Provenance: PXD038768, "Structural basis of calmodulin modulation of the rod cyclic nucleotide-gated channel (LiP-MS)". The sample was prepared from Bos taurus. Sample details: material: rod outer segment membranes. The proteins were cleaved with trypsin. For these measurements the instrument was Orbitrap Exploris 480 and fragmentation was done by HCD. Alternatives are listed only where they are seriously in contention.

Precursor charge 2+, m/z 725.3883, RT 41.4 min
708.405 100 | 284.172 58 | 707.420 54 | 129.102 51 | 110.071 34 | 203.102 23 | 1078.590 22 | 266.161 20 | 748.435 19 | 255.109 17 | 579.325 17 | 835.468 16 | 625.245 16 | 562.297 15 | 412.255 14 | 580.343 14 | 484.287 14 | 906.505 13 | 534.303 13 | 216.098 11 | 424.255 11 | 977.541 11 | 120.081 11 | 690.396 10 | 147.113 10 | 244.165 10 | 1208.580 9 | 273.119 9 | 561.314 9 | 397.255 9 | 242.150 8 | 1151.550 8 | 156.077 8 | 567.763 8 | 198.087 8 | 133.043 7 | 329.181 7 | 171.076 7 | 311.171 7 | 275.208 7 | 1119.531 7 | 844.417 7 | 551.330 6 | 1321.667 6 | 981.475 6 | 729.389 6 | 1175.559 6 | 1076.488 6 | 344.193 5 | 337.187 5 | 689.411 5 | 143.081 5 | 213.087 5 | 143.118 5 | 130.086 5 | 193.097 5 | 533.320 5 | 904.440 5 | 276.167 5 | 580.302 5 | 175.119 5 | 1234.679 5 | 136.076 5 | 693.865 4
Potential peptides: {"KLEDEGEQFVKK": "90%"}
Modifications: none | Elemental formula: C64H104N16O22 | Calculated monoisotopic mass: 1448.7511 Da | Explained intensity: 15% | Bond coverage: 6 of 11 | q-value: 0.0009 | Protein: Sterol carrier protein 2 (SCP2, P07857) | Location: 439-450 | Taxon: Bos taurus | Observed mass: 1448.762 Da | Stretches of unproven order: E3-E5, G6-F9
Interpreted peaks: 129.102 = y1-H2O, 835.468 = y7, 120.081 = imm. F, 147.113 = y1, 1208.580 = y10, 275.208 = y2, 1321.667 = y11, 1175.559 = b10, 1076.488 = b9, 130.086 = y1-NH3